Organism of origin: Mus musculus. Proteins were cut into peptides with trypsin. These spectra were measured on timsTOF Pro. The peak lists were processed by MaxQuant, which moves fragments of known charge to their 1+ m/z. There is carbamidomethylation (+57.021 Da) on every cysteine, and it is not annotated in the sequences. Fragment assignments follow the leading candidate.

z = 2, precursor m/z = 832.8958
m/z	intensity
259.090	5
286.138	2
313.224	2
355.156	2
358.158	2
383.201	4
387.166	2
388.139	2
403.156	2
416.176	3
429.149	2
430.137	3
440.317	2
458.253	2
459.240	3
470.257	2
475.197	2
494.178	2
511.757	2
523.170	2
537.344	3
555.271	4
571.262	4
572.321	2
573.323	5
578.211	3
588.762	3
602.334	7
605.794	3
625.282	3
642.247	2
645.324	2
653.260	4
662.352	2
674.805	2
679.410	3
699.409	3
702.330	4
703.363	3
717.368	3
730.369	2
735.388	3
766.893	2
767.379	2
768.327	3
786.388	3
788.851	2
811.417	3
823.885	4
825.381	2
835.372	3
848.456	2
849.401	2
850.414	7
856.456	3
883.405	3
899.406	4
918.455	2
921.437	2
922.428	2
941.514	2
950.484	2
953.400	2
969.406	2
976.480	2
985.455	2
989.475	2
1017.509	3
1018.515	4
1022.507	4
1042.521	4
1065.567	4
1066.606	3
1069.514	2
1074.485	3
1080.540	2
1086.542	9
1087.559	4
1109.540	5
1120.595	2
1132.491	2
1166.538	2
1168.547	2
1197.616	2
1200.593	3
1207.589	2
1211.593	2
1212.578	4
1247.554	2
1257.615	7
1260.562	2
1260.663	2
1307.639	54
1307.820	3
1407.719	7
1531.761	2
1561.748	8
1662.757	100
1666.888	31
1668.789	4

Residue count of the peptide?
Peptide length = 14 residues.

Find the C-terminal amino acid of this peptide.
Arginine [R].

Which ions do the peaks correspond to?
1307.639 y11; 850.414 y6; 1109.540 y9; 259.090 b2; 823.885 precursor-H2O 2+; 555.271 y9 2+; 1022.507 y8; 459.240 y3; 605.794 y10 2+; 625.282 b6-H2O; 735.388 y5; 511.757 y8 2+; 572.321 y4; 358.158 b3; 645.324 y11-H2O 2+; 286.138 int PTS; 921.437 y7

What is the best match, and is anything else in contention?
EEVPTSTADYIFHR
Probability: 99%
Other contenders: none

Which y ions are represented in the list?
y3, y4, y5, y6, y7, y8, y9, y10 and y11.

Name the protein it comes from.
Armadillo-like helical domain containing 2 (Armh2, A0A286YCZ6), residues 49 to 62.

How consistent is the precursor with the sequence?
Using the theoretical m/z of 832.8994, one obtains an error of -4.3 ppm.